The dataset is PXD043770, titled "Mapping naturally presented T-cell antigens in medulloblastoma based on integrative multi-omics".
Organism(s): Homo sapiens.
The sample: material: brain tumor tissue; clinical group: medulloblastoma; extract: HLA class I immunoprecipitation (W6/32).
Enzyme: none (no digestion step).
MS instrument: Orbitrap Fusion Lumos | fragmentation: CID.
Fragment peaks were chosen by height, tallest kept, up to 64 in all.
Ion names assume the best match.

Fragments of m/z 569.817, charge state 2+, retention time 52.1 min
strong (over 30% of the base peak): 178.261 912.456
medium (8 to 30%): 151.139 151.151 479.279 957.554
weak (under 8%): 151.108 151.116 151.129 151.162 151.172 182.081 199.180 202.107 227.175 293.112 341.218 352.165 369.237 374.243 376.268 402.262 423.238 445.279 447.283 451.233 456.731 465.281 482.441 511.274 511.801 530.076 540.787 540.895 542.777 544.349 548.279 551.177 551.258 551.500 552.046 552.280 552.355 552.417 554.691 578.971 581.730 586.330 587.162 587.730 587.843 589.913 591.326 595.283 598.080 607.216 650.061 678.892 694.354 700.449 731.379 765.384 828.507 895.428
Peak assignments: 182.081 -> y1, 199.180 -> a2, 227.175 -> b2, 293.112 -> y2-H2O, 374.243 -> b3, 445.279 -> b4, 456.731 -> y7++, 479.279 -> b8++, 544.349 -> b5, 595.283 -> y4, 694.354 -> y5, 700.449 -> b6, 765.384 -> y6, 828.507 -> b7, 895.428 -> y7-NH3, 912.456 -> y7, 957.554 -> b8
Best match: IIFAVRQEY
Estimated confidence: 99%
Explained intensity: 38%
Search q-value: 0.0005
Source protein: Molybdopterin synthase sulfur carrier subunit (MOCS2, O96033)
Protein positions: 55-63
Protein's organism: Homo sapiens
Observed mass: 1137.619 Da